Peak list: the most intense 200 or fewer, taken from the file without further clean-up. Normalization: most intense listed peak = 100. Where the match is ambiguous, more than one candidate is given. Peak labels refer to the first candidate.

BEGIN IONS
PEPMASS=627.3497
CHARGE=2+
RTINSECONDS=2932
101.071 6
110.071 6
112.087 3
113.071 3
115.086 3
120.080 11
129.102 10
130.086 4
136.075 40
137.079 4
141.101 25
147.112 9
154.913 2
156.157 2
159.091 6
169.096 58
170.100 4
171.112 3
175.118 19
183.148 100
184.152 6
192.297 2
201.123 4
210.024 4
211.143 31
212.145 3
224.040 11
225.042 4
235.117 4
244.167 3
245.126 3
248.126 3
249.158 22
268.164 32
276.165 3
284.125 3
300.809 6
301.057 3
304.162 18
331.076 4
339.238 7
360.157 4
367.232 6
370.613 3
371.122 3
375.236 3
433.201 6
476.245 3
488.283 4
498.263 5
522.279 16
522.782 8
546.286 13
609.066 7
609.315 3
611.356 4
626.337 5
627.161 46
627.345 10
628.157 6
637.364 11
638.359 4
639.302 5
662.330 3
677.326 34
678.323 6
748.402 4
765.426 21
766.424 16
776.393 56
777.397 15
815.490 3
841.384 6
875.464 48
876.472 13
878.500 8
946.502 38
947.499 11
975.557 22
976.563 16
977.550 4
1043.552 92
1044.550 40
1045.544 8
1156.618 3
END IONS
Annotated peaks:
imm R-NH3	112.087
int PA-CO	141.101
int PA	169.096
int PA M+1	170.100
int AV	171.112
y1+	175.118
a2+	183.148
a2+ M+1	184.152
b2+	211.143
b2+ M+1	212.145
int PAV	268.164
y2+	304.162
int PAVV	367.232
y3+	433.201
y9++	522.279
y9++ M+1	522.782
y4+	546.286
int PAVVML	611.356
precursor++	627.345
y5+	677.326
y5+ M+1	678.323
y6+	776.393
y6+ M+1	777.397
y7+	875.464
y7+ M+1	876.472
y8+	946.502
y8+ M+1	947.499
y9+	1043.552
y9+ M+1	1044.550
y9+ M+2	1045.544
Best hit: PLPAVVMLEER - very strong
PTMs: none
Molecular formula: C56H96N14O16S
Error: -0.1 ppm
Explained intensity: 64%
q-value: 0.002
Observed mass: 1252.685 Da

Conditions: Cleavage enzyme: trypsin. Spectra were acquired on Q Exactive HF.